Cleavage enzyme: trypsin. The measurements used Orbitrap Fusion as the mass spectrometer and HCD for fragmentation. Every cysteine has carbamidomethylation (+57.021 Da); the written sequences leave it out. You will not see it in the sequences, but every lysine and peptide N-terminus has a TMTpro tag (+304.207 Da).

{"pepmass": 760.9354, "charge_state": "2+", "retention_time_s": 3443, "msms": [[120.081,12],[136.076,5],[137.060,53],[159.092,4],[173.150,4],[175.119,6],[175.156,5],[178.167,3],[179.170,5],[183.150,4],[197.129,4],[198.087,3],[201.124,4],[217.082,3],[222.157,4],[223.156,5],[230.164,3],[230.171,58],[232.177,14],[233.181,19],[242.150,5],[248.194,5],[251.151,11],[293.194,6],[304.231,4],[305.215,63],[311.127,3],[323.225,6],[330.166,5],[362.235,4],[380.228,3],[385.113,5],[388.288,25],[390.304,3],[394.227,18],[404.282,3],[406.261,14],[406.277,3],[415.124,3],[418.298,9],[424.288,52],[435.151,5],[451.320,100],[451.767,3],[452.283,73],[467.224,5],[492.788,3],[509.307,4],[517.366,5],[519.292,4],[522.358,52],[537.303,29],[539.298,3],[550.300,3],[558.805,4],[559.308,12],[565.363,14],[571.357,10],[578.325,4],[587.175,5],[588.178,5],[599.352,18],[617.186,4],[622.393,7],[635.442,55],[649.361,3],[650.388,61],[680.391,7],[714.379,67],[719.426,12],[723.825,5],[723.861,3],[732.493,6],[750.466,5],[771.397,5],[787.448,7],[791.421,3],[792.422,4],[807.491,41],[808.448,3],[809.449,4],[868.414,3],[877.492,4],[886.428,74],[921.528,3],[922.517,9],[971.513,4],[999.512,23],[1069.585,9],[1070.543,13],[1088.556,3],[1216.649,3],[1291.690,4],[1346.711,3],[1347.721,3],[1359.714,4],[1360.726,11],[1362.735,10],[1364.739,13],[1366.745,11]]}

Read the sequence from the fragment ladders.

Precursor record: m/z 760.9354 | charge 2+ | neutral mass 1519.856 Da.

Reading from the C-terminal end, the y series starts at water plus a proton (19.018):
y1 451.320: +432.302 = K(+304.21)
y2 522.358: +71.038 = A
y3 635.442: +113.084 = L/I
y4 750.466: +115.024 = D
y5 807.491: +57.025 = G
y6 922.517: +115.026 = D
y7 1069.585: +147.068 = F
From the last y ion to the whole peptide (MH+): 451.28 = F with the terminal +304.21

b ions, from the N-terminus, starting at a proton (1.007):
b1 452.283: +451.276 = F with the terminal +304.21
b2 599.352: +147.069 = F
b3 714.379: +115.027 = D
b4 771.397: +57.018 = G
b5 886.428: +115.031 = D
b6 999.512: +113.084 = L/I
b7 1070.543: +71.031 = A
Final b -> MH+ less water: 432.31 = K(+304.21)

The matched peptide is FFDGDLAK, calculated mass 1519.853 Da. Note that the steps do not separate L from I.

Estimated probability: 99%
Assigned peaks:
120.081 immonium F
305.215 whole tag
424.288 a1+
435.151 int(FDGD)
451.320 y1+
452.283 b1+
522.358 y2+
571.357 a2+
599.352 b2+
635.442 y3+
714.379 b3+
750.466 y4+
771.397 b4+
807.491 y5+
868.414 b5-H2O+
886.428 b5+
922.517 y6+
971.513 a6+
999.512 b6+
1069.585 y7+
1070.543 b7+
Further peaks fit a co-eluting peptide: TMLHLTDIQLQDNK (3+), giving b2+ 537.303, y2+ 565.363, b3+ 650.388, y3+ 680.391, b4+ 787.448, y4+ 808.448, y5+ 921.528